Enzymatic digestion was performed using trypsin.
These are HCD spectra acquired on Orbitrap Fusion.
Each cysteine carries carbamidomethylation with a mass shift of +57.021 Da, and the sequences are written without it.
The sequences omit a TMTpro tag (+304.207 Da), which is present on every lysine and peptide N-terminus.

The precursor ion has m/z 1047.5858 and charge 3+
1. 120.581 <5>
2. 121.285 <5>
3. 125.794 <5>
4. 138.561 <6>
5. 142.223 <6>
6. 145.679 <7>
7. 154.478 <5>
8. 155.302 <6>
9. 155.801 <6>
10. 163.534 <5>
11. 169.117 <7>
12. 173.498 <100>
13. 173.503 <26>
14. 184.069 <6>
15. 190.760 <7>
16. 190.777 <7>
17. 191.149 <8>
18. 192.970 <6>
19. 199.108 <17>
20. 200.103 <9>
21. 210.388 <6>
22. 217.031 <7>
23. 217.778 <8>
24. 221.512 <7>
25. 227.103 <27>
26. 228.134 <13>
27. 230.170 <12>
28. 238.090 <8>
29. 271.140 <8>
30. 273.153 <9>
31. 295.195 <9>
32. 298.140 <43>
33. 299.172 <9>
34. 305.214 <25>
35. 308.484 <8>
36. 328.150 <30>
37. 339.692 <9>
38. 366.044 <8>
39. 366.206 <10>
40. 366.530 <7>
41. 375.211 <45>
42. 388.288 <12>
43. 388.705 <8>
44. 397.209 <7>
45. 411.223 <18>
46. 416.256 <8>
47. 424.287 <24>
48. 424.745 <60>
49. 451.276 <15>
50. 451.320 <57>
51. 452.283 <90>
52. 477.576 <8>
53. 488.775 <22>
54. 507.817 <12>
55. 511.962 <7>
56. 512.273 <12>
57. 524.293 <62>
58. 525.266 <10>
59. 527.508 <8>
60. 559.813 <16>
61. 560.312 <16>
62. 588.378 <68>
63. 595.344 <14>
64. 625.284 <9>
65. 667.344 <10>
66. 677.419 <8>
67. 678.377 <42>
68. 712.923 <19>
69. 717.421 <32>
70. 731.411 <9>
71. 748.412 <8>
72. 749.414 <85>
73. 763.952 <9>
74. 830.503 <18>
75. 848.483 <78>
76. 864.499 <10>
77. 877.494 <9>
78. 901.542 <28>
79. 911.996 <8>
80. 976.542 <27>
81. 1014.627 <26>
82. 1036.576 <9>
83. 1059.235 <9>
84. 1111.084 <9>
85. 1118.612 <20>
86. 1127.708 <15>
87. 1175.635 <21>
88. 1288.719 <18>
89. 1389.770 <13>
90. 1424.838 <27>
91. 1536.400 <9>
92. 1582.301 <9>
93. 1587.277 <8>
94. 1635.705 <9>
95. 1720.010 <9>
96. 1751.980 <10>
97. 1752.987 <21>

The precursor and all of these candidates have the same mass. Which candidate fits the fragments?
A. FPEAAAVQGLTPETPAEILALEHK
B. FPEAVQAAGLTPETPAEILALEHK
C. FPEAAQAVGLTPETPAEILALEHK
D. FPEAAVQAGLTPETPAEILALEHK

Choice B, FPEAVQAAGLTPETPAEILALEHK. Matched b and y fragment ions: 19 for A, 21 for B, 19 for C and 19 for D.

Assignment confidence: 0.99
Fragment matches:
- 199.108: int(TP)
- 200.103: int(QA)
- 227.103: int(PE)
- 228.134: int(VQ)
- 271.140: int(QAA)
- 298.140: int(PEA)
- 299.172: int(AVQ)
- 305.214: tag ion
- 328.150: int(TPE)
- 397.209: int(PEAV)
- 411.223: int(PAEI)
- 424.287: a1
- 451.276: y5++
- 451.320: y1
- 452.283: b1
- 507.817: y6++
- 525.266: int(PEAVQ)
- 588.378: y2
- 595.344: int(PAEILA)
- 625.284: int(PETPAE)
- 678.377: b3
- 712.923: y10++
- 717.421: y3
- 749.414: b4
- 830.503: y4
- 848.483: b5
- 901.542: y5
- 976.542: b6
- 1014.627: y6
- 1118.612: b8
- 1127.708: y7
- 1175.635: b9
- 1288.719: b10
- 1389.770: b11
- 1424.838: y10
- 1751.980: y13